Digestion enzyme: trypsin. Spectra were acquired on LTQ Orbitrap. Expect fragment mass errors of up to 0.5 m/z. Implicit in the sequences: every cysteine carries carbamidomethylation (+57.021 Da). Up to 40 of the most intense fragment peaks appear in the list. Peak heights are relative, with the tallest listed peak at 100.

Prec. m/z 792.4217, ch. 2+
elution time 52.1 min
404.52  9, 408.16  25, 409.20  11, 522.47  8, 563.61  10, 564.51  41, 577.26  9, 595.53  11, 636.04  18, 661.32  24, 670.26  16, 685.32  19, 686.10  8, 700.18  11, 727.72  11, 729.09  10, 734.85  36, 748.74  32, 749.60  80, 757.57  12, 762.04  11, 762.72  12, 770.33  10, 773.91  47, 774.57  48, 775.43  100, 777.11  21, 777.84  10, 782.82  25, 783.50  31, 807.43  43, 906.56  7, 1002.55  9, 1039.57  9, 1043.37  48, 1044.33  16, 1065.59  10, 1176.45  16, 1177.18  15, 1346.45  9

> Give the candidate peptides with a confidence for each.
1) DVVVQHVHFDGLGR(+6) (0.99)

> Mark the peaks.
| m/z | ion |
|---|---|
| 408.16 | y4 |
| 670.26 | y6 |
| 807.43 | y7 |
| 906.56 | y8 |
| 1043.37 | y9 |
| 636.04 | y11++ |
| 685.32 | y12++ |
| 734.85 | y13++ |
| 777.11 | b7 |
| 1176.45 | b10 |
| 1346.45 | b12 |
| 661.32 | b6-NH3 |
| 522.47 | y9++ or b9-H2O++ |
| 783.50 | p-H2O++ |
| 1044.33 | y9 isotope |

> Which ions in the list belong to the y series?
y4, y6, y7, y8, y9, y11, y12 and y13.